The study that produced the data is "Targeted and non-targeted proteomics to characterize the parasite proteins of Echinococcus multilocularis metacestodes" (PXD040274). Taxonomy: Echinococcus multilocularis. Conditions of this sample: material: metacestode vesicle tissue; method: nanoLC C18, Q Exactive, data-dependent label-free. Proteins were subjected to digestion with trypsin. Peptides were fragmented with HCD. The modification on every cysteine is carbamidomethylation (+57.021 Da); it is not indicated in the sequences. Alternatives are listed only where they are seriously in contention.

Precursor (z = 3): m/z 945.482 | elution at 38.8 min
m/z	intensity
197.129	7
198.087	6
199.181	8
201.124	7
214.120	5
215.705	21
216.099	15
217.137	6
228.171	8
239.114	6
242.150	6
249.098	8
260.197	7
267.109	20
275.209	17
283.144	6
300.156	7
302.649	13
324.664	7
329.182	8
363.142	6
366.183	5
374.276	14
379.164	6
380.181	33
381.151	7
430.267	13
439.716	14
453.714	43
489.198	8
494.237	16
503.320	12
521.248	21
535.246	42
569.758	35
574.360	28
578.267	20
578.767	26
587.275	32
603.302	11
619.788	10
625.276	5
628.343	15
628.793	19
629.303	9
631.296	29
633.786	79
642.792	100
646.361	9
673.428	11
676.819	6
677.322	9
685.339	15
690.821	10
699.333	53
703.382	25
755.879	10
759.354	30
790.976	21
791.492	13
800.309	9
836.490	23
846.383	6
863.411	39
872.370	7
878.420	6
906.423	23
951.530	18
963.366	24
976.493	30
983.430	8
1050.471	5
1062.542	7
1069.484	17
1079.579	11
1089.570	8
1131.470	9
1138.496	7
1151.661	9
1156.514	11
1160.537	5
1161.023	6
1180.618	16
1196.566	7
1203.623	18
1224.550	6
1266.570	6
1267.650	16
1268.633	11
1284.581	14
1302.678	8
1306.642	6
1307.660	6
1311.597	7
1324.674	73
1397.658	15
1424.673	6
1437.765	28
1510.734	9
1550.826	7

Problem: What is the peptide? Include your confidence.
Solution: {"HENLHQFYSQLIGSTQDYVAEVKK": "high, 90%"}

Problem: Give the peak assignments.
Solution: 198.09 = internal-SQ-H2O | 216.10 = internal-SQ | 228.17 = internal-VK | 239.11 = a2 | 242.15 = internal-QL | 249.10 = b2-H2O | 267.11 = b2 | 275.21 = y2 | 300.16 = internal-VAE | 329.18 = internal-SQL | 363.14 = b3-H2O | 374.28 = y3 | 379.16 = internal-YSQ | 380.18 = b6²⁺ | 381.15 = b3 | 453.71 = b7²⁺ | 494.24 = b4 | 503.32 = y4 | 535.25 = b8²⁺ | 569.76 = b9-H2O²⁺ | 574.36 = y5 | 578.77 = b9²⁺ | 603.30 = a5 | 631.30 = b5 | 633.79 = b10-H2O²⁺ | 642.79 = b10²⁺ | 673.43 = y6 | 690.82 = b11-NH3²⁺ | 699.33 = b11²⁺ | 755.88 = b12²⁺ | 759.35 = b6 | 836.49 = y7 | 878.42 = b15²⁺ | 906.42 = b7 | 951.53 = y8 | 1062.54 = y9-NH3 | 1069.48 = b8 | 1079.58 = y9 | 1138.50 = b9-H2O | 1156.51 = b9 | 1180.62 = y10 | 1266.57 = b10-H2O | 1267.65 = y11 | 1284.58 = b10 | 1307.66 = y12-NH3 | 1324.67 = y12 | 1397.66 = b11 | 1437.77 = y13 | 1510.73 = b12 | 1550.83 = y14
Likely also present: MLEEHCYPASNTTVNLLCGPASMLK (3+), giving 260.20 = y2 | 646.36 = y6 | 703.38 = y7 | 800.31 = b6 | 863.41 = y8 | 963.37 = b7 | 976.49 = y9 | 1203.62 = y11